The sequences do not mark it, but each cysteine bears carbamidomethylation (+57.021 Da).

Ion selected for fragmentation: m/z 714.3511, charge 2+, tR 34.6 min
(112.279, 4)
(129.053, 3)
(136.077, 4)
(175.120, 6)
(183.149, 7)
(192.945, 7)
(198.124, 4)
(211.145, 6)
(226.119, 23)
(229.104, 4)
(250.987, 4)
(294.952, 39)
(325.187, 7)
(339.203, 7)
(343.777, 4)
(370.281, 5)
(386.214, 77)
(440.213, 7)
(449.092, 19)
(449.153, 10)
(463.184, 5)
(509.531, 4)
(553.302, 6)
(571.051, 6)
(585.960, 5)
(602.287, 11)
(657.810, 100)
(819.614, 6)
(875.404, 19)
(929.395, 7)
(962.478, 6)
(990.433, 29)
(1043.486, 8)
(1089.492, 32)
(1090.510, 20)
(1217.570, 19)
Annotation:
  175.120 y1
  183.149 a2
  198.124 PQ-CO internal
  211.145 b2
  226.119 PQ internal
  325.187 PQV internal
  339.203 b3
  386.214 y3
  440.213 PQVD internal
  553.302 b5
  602.287 y5
  657.810 y11++
  875.404 y7
  990.433 y8
  1089.492 y9
  1217.570 y10
Call: IPQVDSWTDPNR
Est. probability: 0.99
Chemical formula: C62H94N18O21
Precursor error: +2.5 ppm
Protein: Homeobox protein Hox-D10 (HOXD10, P28358)
Residues: 75-86
Protein's organism: Homo sapiens
Precursor neutral mass: 1426.688 Da
Order not shown by the fragments: S6-W7, T8-D9, P10-N11

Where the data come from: This sample is of Homo sapiens origin. Fragmentation was done with HCD.